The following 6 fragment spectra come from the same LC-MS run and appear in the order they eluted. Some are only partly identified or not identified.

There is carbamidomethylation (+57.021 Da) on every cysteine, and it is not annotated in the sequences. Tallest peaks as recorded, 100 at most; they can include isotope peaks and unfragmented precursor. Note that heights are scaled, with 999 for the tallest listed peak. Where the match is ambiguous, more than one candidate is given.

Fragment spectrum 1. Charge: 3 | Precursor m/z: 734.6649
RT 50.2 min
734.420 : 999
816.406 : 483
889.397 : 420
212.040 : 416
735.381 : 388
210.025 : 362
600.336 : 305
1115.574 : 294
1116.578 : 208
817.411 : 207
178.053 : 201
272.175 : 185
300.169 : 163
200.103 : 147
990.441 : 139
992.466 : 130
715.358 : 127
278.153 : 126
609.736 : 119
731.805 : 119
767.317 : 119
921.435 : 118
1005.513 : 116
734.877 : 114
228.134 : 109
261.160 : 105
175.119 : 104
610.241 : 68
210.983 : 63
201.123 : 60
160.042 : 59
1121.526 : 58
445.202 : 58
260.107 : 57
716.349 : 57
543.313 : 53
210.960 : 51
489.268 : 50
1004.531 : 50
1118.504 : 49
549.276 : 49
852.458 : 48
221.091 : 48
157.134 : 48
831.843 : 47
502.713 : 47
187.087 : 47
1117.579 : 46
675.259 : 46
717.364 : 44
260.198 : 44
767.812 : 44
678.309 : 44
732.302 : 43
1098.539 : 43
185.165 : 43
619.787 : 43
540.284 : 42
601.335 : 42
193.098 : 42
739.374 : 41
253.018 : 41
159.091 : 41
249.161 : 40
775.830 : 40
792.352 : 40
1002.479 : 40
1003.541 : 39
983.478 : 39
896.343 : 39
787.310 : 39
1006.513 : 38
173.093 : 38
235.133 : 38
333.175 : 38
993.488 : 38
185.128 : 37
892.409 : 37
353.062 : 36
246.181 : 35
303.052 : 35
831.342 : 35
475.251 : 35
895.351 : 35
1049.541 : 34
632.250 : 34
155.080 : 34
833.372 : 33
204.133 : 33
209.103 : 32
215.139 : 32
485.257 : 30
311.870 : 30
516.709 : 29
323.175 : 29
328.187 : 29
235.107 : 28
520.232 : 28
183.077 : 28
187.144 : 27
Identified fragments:
y2 +MK: 278.15
y4 +YV: 540.28
y6 +AQ: 739.37
y7 +L: 852.46
y9 +DM: 1098.54
b2 +AQ: 200.10
b8: 895.35
b9²⁺ +H: 516.71
b11²⁺ +AD: 609.74
b12²⁺ +M: 675.26
b13²⁺ +L: 731.81
b14²⁺ +A: 767.32
b15²⁺ +Q: 831.34
b2-NH3: 183.08
b11²⁺ isotope: 610.24
b13²⁺ isotope: 732.30
b14²⁺ isotope: 767.81
b15²⁺ isotope: 831.84
Peptide matches:
1. AQAHEENDHADMLAQYVMK picked at isotope +1 - 0.90
PTMs: none
Monoisotopic mass: 2199.9677 Da

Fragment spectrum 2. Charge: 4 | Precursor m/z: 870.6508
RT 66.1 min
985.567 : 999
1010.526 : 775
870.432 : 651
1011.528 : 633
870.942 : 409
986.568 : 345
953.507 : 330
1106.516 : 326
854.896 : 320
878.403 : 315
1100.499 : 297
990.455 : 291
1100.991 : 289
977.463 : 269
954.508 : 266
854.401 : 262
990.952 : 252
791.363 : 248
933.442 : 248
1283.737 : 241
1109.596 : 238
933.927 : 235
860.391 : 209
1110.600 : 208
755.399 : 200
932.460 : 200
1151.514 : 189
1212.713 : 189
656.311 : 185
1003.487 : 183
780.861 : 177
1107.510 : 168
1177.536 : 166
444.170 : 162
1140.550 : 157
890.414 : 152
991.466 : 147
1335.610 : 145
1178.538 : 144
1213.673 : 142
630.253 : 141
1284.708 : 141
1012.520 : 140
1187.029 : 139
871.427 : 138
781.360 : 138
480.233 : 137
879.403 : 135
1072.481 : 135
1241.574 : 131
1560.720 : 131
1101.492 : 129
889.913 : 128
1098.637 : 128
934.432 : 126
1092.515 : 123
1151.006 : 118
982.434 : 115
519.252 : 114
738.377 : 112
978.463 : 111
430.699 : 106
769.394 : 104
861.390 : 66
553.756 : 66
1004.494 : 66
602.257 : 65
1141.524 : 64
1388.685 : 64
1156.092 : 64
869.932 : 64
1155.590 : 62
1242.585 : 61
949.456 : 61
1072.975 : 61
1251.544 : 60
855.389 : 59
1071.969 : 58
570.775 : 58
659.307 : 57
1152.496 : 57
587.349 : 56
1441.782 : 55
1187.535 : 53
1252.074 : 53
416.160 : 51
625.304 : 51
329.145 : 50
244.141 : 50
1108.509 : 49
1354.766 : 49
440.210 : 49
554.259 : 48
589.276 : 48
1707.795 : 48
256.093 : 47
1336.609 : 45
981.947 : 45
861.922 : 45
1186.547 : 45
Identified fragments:
y4: 519.25
y5 +H: 656.31
y6 +L: 769.39
y7 +Y: 932.46
y8 +A: 1003.49
y9 +H: 1140.55
y9²⁺: 570.78
y11 +FT: 1388.69
y13 +GD: 1560.72
y13²⁺: 780.86
y14 +F: 1707.80
y14²⁺: 854.40
y15²⁺ +A: 889.91
y16²⁺ +S: 933.44
y17²⁺ +N: 990.46
y18²⁺ +Y: 1071.97
y19²⁺ +G: 1100.50
y20²⁺ +T: 1151.01
y21²⁺ +A: 1186.55
b2 +SR: 244.14
b7: 791.36
b8 +S: 878.40
b9 +V: 977.46
b10 +E: 1106.52
b10²⁺: 553.76
b11 +A: 1177.54
b11²⁺: 589.28
b13 +TG: 1335.61
b8-H2O: 860.39
b8-H2O²⁺: 430.70
b9-H2O²⁺: 480.23
b13-H2O²⁺: 659.31
b10²⁺ isotope: 554.26
y13²⁺ isotope: 781.36
y14²⁺ isotope: 854.90
b8-H2O isotope: 861.39
b8 isotope: 879.40
y15²⁺ isotope: 890.41
b9 isotope: 978.46
y17²⁺ isotope: 990.95
y8 isotope: 1004.49
b10 isotope: 1107.51
b10 2nd isotope: 1108.51
y20²⁺ isotope: 1151.51
b11 isotope: 1178.54
b13 isotope: 1336.61
Peptide matches:
1. SRPTYGESVEATGYNSAFGDFTHAYLHNTER picked at isotope +2 - 0.95
PTMs: none
Monoisotopic mass: 3476.5658 Da

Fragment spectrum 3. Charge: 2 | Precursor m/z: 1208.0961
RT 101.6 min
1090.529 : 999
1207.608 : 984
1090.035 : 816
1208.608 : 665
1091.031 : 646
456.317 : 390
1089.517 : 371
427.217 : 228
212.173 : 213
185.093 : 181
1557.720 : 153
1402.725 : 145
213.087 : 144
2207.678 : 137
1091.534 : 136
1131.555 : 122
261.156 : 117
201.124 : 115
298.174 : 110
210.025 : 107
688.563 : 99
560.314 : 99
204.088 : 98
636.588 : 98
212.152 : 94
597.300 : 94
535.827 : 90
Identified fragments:
y2 +NK: 261.16
y4 +WL: 560.31
b2 +SI: 201.12
b3 +P: 298.17
Peptide matches:
1. SIPSLETEGASVLDEYYWLNK picked at isotope +1 - 0.60

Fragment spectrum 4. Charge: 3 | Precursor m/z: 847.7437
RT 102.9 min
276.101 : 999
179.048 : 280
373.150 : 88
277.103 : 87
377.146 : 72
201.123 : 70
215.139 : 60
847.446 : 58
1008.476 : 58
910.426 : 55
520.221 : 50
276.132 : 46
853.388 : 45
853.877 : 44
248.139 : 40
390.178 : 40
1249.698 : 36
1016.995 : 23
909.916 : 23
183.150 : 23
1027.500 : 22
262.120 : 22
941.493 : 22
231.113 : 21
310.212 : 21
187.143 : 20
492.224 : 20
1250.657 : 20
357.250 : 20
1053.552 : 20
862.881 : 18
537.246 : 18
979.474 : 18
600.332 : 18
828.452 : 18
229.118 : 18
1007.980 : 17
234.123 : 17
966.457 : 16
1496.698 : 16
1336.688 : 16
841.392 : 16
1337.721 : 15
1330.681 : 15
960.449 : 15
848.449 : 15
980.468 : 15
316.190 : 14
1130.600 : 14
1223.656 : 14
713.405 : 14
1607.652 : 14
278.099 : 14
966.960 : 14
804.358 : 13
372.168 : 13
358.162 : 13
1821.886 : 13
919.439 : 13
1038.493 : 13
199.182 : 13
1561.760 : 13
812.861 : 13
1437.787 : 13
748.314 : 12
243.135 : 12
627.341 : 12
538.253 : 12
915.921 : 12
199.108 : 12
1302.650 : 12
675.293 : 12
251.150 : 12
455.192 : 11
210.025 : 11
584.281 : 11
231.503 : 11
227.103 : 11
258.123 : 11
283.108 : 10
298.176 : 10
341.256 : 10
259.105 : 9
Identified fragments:
y1 +C: 179.05
y2 +P: 276.10
y3 +T: 377.15
y11: 1330.68
b2 +QF: 276.13
b3 +N: 390.18
b4 +F: 537.25
b13²⁺: 812.86
b2-H2O: 258.12
b2-NH3: 259.11
b3-H2O: 372.17
b3-NH3: 373.15
b4-NH3: 520.22
b11-NH3²⁺: 675.29
b13-NH3: 1607.65
b13-NH3²⁺: 804.36
b14-H2O²⁺: 853.39
b14-NH3²⁺: 853.88
b15-H2O²⁺: 909.92
b15-NH3²⁺: 910.43
b16-H2O²⁺: 966.46
b17-H2O²⁺: 1017.00
a2: 248.14
prec-H2O³⁺: 841.39
internal LT-CO: 187.14
internal TP: 199.11
internal TV: 201.12
internal LT: 215.14
internal PE: 227.10
internal EV: 229.12
internal FN-CO: 234.12
internal FN: 262.12
internal EEV: 358.16
y2 isotope: 277.10
b4 isotope: 538.25
b16-H2O²⁺ isotope: 966.96
Peptide matches:
1. QFNFCSPETVREEVLLTLTPC picked at isotope +1 - 0.90
PTMs: only the fixed ones
Monoisotopic mass: 2539.2087 Da

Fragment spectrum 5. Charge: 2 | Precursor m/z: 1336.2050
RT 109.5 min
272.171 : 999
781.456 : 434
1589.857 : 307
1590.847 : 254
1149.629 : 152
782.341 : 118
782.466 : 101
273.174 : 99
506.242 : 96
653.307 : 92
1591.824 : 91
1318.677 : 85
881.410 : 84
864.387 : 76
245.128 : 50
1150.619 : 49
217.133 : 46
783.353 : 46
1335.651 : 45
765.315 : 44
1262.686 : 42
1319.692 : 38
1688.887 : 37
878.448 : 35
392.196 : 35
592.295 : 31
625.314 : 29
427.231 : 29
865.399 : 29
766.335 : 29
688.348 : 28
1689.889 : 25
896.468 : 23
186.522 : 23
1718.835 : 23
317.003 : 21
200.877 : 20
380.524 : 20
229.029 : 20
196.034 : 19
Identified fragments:
y2 +PR: 272.17
y7: 781.46
y8 +D: 896.47
y11 +PGV: 1149.63
y12 +L: 1262.69
y2 isotope: 273.17
y7 isotope: 782.47
Peptide matches:
1. KIPYFDFEVPTALPGVDPAILDPR picked at isotope +1 - 0.60

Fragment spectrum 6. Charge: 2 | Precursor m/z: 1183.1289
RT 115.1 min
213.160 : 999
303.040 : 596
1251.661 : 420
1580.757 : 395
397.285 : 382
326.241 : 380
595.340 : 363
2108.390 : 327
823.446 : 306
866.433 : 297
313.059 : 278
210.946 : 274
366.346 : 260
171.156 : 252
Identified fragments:
y5: 595.34
y7 +ID: 823.45
y11: 1251.66
b2 +VI: 213.16
b3 +I: 326.24
b4 +A: 397.29
Peptide matches:
1. VIIAMGSINDVAEEVIDYLTAK picked at isotope +1 - 0.55
2. VIIAMGSIN[Deamidated]DVAEEVIDYLTAK - 0.30
Deamidation and a 13C precursor both add about 1 Da.

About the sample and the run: The enzyme used for digestion was trypsin. Instrument = Q Exactive HF.